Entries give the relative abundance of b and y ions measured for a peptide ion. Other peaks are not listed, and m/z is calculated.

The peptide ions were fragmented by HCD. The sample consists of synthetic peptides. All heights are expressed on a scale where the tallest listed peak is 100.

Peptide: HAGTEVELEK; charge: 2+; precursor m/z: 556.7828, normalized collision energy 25
147.113	22	y1
209.103	100	b2
266.125	4	b3
276.155	14	y2
298.145	1	b6 2+
362.667	4	b7 2+
367.172	3	b4
389.239	15	y3
419.209	3	b8 2+
424.224	1	y7 2+
483.730	1	b9 2+
488.253	1	y9 2+
496.215	7	b5
518.282	5	y4
595.283	7	b6
617.350	6	y5
724.326	21	b7
746.393	3	y6
837.410	14	b8
847.441	4	y7
904.462	67	y8
966.453	18	b9
975.499	39	y9

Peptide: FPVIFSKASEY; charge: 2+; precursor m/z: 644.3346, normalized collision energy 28
182.081	32	y1
245.128	62	b2
311.124	3	y2
344.197	54	b3
398.156	3	y3
457.281	31	b4
469.193	2	y4
472.740	2	y8 2+
489.276	5	b9 2+
522.274	3	y9 2+
553.798	15	b10 2+
570.800	100	y10 2+
597.288	13	y5
604.349	7	b5
684.320	32	y6
691.381	3	b6
819.476	3	b7
831.388	83	y7
890.513	6	b8
944.472	78	y8
977.545	5	b9
1043.541	41	y9
1106.588	7	b10
1140.594	11	y10

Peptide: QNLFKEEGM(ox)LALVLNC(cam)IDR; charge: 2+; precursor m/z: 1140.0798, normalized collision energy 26
175.119	58	y1
243.109	12	b2
290.146	7	y2
356.193	27	b3
403.230	6	y3
503.261	21	b4
563.261	16	y4
631.356	11	b5
677.304	45	y5
760.384	17	y13 2+
760.399	17	b6
790.388	73	y6
888.953	26	y15 2+
889.441	100	b7
889.456	100	y7
946.463	7	b8
962.487	22	y16 2+
1002.540	39	y8
1019.029	38	y17 2+
1073.577	46	y9
1076.050	12	y18 2+
1093.498	8	b9
1186.661	19	y10
1206.582	14	b10
1277.620	8	b11
1390.703	63	b12
1390.718	63	y12
1489.772	18	b13
1519.761	36	y13
1648.803	42	y14
1776.898	28	y15
1923.967	14	y16

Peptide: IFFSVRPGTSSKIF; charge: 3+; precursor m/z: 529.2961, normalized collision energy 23
166.086	6	y1
261.160	21	b2
279.170	16	y2
375.719	1	b6 2+
408.228	2	b3
418.729	1	y8 2+
495.260	1	b4
496.780	1	y9 2+
546.314	5	y10 2+
581.329	9	y5
589.830	20	y11 2+
654.359	11	b12 2+
663.364	100	y12 2+
710.901	10	b13 2+
736.898	24	y13 2+
836.451	2	y8

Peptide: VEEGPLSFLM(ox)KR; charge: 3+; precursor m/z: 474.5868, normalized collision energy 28
175.119	5	y1
229.118	37	b2
282.170	1	y4 2+
303.214	3	y2
355.705	2	y5 2+
358.161	2	b3
399.221	9	y6 2+
415.182	1	b4
450.249	5	y3
455.763	2	y7 2+
504.289	26	y8 2+
512.235	1	b5
532.800	55	y9 2+
563.333	9	y4
597.321	100	y10 2+
625.319	1	b6
661.842	63	y11 2+
710.402	12	y5
797.434	21	y6
910.518	4	y7
1007.571	2	y8
1064.592	2	y9

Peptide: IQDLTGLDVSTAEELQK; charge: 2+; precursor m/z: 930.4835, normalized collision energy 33
147.113	7	y1
242.150	46	b2
275.171	9	y2
357.177	100	b3
388.255	14	y3
453.232	1	y8 2+
470.261	7	b4
517.298	20	y4
571.309	6	b5
628.330	10	b6
645.333	1	y12 2+
646.341	16	y5
717.378	15	y6
818.425	15	y7
905.457	44	y8
1004.526	28	y9
1119.553	44	y10
1232.637	12	y11
1289.658	43	y12
1390.706	32	y13
1503.790	6	y14
1618.817	10	y15

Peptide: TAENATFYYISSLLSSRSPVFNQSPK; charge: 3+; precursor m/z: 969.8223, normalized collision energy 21
147.113	5	y1
173.092	39	b2
244.166	7	y2
302.135	27	b3
416.178	21	b4
487.215	38	b5
588.262	19	b6
667.347	6	y12 2+
723.889	8	y13 2+
735.331	10	b7
823.947	5	y15 2+
867.463	29	y16 2+
898.394	8	b8
924.005	29	y17 2+
1005.536	59	y18 2+
1087.068	86	y19 2+
1094.550	9	b20 2+
1160.602	63	y20 2+
1211.126	100	y21 2+
1246.645	37	y22 2+
1246.654	37	y11
1303.666	42	y23 2+
1333.686	7	y12
1368.187	19	y24 2+

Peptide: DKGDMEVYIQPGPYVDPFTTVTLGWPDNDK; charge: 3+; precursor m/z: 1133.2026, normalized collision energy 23
147.113	2	y1
262.140	3	y2
376.183	5	y3
491.210	2	y4
526.242	4	b9 2+
588.262	100	y5
590.271	5	b10 2+
667.308	2	b12 2+
676.261	7	b6
774.342	22	y6
775.329	39	b7
795.894	20	y14 2+
797.366	5	b14 2+
831.363	57	y7
846.901	5	b15 2+
853.407	3	y15 2+
904.414	4	b16 2+
938.392	14	b8
944.447	17	y8
1032.999	6	y18 2+
1045.495	39	y9
1051.476	44	b9
1061.510	3	y19 2+
1110.036	76	y20 2+
1144.563	10	y10
1174.066	11	y21 2+
1177.057	3	b21 2+
1179.535	81	b10
1245.611	13	y11
1312.633	9	b24 2+
1333.609	7	b12
1346.659	8	y12
1405.673	3	b25 2+
1590.780	17	y14
1692.794	3	b15
1705.807	5	y15
1804.875	3	y16
1807.821	4	b16

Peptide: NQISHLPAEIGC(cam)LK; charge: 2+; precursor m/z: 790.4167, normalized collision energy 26
147.113	2	y1
243.109	8	b2
260.197	1	y2
356.193	3	b3
477.249	3	y4
552.296	1	b10 2+
580.284	3	b5
590.333	3	y5
669.366	3	y12 2+
693.368	9	b6
790.413	100	y7
790.421	100	b7
887.466	21	y8
990.500	2	b9
1000.550	5	y9
1103.584	1	b10
1137.609	3	y10
1224.641	5	y11
1337.725	2	y12

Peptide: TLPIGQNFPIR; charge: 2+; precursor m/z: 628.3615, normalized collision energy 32
175.119	6	y1
215.139	13	b2
288.203	1	y2
312.192	3	b3
385.256	16	y3
387.716	1	y6 2+
416.227	1	y7 2+
425.276	1	b4
472.769	3	y8 2+
521.296	100	y9 2+
532.324	8	y4
577.838	1	y10 2+
646.367	10	y5
774.426	6	y6
831.447	71	y7
871.467	1	b8
944.531	15	y8
1041.584	38	y9

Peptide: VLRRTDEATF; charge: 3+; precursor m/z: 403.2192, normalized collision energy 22
166.086	32	y1
267.134	3	y2
371.222	5	b6 2+
435.743	10	b7 2+
471.262	28	b8 2+
521.786	100	b9 2+

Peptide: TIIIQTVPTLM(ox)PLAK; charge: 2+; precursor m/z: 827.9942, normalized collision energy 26
147.113	1	y1
215.139	23	b2
218.150	1	y2
328.223	35	b3
331.234	1	y3
428.287	13	y4
441.307	9	b4
443.757	2	y8 2+
569.366	3	b5
575.322	4	y5
607.844	2	y11 2+
664.386	1	y12 2+
670.413	5	b6
688.406	1	y6
769.482	3	b7
789.454	2	y7
886.507	100	y8
967.582	1	b9
985.575	17	y9
1086.623	24	y10
1214.681	16	y11
1227.702	1	b11
1327.765	8	y12
1440.849	2	y13

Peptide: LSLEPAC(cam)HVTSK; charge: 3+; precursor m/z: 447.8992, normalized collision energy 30
147.113	8	y1
201.123	48	b2
234.145	8	y2
335.193	10	y3
366.179	3	y6 2+
401.697	4	y7 2+
434.261	6	y4
450.224	100	y8 2+
514.745	2	y9 2+
571.320	9	y5
611.340	1	b6
614.803	5	y11 2+
731.350	14	y6
802.388	12	y7
899.440	59	y8
1028.483	6	y9

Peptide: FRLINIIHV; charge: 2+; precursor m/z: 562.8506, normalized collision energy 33
118.086	1	y1
255.145	78	y2
304.177	3	b2
322.698	6	b5 2+
368.229	3	y3
379.240	3	b6 2+
504.311	12	b8 2+
530.345	2	b4
644.388	29	b5
757.472	62	b6
870.556	100	b7